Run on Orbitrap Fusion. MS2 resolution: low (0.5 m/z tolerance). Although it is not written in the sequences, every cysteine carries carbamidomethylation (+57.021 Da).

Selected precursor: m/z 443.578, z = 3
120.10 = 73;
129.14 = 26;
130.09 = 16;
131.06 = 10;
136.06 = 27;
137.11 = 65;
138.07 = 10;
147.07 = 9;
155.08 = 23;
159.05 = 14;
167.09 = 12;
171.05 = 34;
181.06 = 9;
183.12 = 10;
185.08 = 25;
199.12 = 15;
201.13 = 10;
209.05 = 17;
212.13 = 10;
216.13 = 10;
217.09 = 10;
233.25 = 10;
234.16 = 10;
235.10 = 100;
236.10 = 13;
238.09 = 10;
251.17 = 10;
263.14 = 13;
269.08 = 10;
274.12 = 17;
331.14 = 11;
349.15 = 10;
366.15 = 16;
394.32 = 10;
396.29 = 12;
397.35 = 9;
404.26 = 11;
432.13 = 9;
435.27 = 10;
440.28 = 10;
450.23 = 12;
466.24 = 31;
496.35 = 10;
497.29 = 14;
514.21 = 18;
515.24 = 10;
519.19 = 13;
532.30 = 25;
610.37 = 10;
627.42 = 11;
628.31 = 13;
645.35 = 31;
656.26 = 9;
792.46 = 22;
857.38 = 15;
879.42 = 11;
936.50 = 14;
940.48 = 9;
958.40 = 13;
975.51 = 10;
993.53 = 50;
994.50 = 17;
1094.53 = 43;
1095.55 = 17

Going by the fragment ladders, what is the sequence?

The 3+ precursor at m/z 443.578 corresponds to a neutral mass of 1327.712 Da.

y fragments, read from the C-terminus, starting with one water and one proton (19.018):
y? 155.08: +136.06 = an open gap
y? 366.15: +211.07 = a gap that could be N + P
y? 532.30: +166.15 = an open gap
y? 645.35: +113.05 = L/I
y? 792.46: +147.11 = F
y? 879.42: +86.96 = S
y? 936.50: +57.08 = G
y? 993.53: +57.03 = G
y? 1094.53: +101.00 = T
Gap between the last y ion and the whole peptide (MH+): 234.19 = a gap that could be A + Y, or F + S, or H + P, or M(+15.99) + S

Stepping through the b ions from the N-terminus, beginning from a proton (1.007):
b2 235.10: +234.09 = a gap that could be A + Y, or F + S, or H + P, or M(+15.99) + S
b? 450.23: +215.13 = a gap that could be K/Q + S, or N + T

Together the steps give [234.09 Da]TGGSFL[166.15 Da][211.07 Da][136.06 Da], with each open stretch written as its mass. L is written for L/I.

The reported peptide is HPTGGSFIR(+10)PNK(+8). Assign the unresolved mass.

234.09 = HP (calculated 234.112)
166.15 = R(+10) (calculated 166.109)
211.07 = PN (calculated 211.096)
136.06 = K(+8) (calculated 136.109)
Its calculated mass is 1327.712 Da, and the precursor gives 1327.712.

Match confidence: 99%
Peak annotations: 120.10 [imm. F], 137.11 [y1-H2O], 155.08 [y1], 235.10 [b2], 251.17 [y2-H2O], 269.08 [y2 or b6²⁺], 349.15 [y3-NH3], 366.15 [y3], 432.13 [b5-H2O], 440.28 [y7²⁺], 450.23 [b5], 497.29 [y9²⁺], 519.19 [b6-H2O], 532.30 [y4], 627.42 [y5-H2O], 628.31 [y5-NH3], 645.35 [y5], 792.46 [y6], 879.42 [y7], 936.50 [y8], 975.51 [y9-H2O], 993.53 [y9], 994.50 [y9 isotope], 1094.53 [y10], 1095.55 [y10 isotope]